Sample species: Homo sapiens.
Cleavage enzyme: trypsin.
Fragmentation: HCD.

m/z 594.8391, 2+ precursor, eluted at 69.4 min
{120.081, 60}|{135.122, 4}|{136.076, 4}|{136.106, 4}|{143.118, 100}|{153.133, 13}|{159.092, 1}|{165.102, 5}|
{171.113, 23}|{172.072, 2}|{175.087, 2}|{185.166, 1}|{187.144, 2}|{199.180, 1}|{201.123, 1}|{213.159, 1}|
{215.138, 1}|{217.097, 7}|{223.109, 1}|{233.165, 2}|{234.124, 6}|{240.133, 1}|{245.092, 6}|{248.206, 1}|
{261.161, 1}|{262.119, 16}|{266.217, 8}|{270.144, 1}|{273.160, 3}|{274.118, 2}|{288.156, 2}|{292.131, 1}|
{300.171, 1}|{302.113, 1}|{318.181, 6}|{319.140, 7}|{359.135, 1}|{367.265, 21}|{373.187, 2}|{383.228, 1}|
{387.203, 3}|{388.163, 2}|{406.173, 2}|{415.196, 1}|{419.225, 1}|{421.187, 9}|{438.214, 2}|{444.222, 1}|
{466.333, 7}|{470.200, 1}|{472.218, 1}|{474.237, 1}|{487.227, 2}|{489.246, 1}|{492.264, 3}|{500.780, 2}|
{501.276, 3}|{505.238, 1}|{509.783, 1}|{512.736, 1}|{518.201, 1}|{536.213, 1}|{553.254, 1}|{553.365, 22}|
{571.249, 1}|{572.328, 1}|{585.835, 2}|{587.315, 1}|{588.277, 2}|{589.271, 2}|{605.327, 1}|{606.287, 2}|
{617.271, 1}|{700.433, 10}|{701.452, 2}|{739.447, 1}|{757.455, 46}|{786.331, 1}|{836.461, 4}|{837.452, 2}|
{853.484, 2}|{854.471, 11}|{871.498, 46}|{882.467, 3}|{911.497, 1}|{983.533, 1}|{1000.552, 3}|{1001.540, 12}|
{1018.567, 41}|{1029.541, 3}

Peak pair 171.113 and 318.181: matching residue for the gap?
For a gap of 147.068, the match is phenylalanine (F), with residue mass 147.068.

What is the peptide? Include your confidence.
GIFNGFSVTLK[Label:13C(6)] (confidence 99%)

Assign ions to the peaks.
120.081 imm(F)
135.122 y1-18
136.106 y1-17
143.118 a2
153.133 y1
171.113 b2
172.072 internal NG
187.144 internal TL-28
201.123 internal VT
215.138 internal TL
233.165 internal IF-28
234.124 internal FN-28
248.206 y2-18
261.161 internal IF
262.119 internal FN
266.217 y2
270.144 internal SVT-18
274.118 internal GFS-18
288.156 internal SVT
292.131 internal GFS
300.171 b3-18
318.181 b3
319.140 internal FNG
367.265 y3
406.173 internal NGFS
415.196 b4-17
466.333 y4
472.218 b5-17
489.246 b5
500.780 y9-18^2
501.276 y9-17^2
509.783 y9^2
553.365 y5
585.835 precursor-18^2
700.433 y6
739.447 y7-18
757.455 y7
853.484 y8-18
854.471 y8-17
871.498 y8
1000.552 y9-18
1001.540 y9-17
1018.567 y9